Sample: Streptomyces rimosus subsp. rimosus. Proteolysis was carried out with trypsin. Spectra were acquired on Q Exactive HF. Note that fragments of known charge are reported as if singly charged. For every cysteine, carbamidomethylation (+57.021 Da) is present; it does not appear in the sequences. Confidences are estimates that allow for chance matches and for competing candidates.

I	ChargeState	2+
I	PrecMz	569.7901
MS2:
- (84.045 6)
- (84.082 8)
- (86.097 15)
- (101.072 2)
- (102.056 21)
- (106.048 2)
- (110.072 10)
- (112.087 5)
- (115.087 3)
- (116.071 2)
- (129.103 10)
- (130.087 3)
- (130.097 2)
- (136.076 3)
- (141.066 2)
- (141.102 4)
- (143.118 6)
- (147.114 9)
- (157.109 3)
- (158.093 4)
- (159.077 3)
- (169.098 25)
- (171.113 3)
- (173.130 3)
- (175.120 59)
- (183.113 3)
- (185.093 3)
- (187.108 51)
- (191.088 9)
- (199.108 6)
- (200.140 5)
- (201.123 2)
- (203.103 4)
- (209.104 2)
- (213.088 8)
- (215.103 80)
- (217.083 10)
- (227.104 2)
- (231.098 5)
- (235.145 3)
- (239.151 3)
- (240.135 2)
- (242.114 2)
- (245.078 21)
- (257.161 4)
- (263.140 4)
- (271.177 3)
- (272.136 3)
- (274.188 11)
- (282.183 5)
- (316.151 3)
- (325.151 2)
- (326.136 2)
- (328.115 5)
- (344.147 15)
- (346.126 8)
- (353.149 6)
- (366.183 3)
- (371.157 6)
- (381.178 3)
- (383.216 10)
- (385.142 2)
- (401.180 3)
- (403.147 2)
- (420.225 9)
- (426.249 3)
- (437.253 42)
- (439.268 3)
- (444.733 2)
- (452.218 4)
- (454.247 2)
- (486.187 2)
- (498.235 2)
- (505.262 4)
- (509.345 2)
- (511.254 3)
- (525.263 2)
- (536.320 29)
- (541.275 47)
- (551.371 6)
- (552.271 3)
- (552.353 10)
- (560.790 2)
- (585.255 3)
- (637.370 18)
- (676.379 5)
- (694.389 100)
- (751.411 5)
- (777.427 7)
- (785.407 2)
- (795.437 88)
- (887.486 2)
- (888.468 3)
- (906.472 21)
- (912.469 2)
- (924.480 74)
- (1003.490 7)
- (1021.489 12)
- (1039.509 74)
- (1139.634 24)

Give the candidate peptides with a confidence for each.
VDETGTVYVR [99%]

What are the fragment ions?
175.120 y1
274.188 y2
437.253 y3
536.320 y4
637.370 y5
694.389 y6
795.437 y7
924.480 y8
1039.509 y9
215.103 b2
344.147 b3
157.109 y1-H2O
158.093 y1-NH3
257.161 y2-NH3
420.225 y3-NH3
676.379 y6-H2O
777.427 y7-H2O
906.472 y8-H2O
1021.489 y9-H2O
511.254 y9-H2O²⁺
326.136 b3-H2O
585.255 b6-H2O
187.108 a2
316.151 a3
560.790 precursor-H2O²⁺
141.066 int(TG-H2O)
159.077 int(TG)
173.130 int(TV-CO)
183.113 int(TV-H2O)
201.123 int(TV)
203.103 int(ET-CO)
213.088 int(ET-H2O)
217.083 int(DE-CO)
231.098 int(ET)
235.145 int(VY-CO)
245.078 int(DE)
263.140 int(VY)
328.115 int(DET-H2O)
346.126 int(DET)
403.147 int(DETG)
84.045 imm E-H2O
102.056 imm E
112.087 imm R-NH3
136.076 imm Y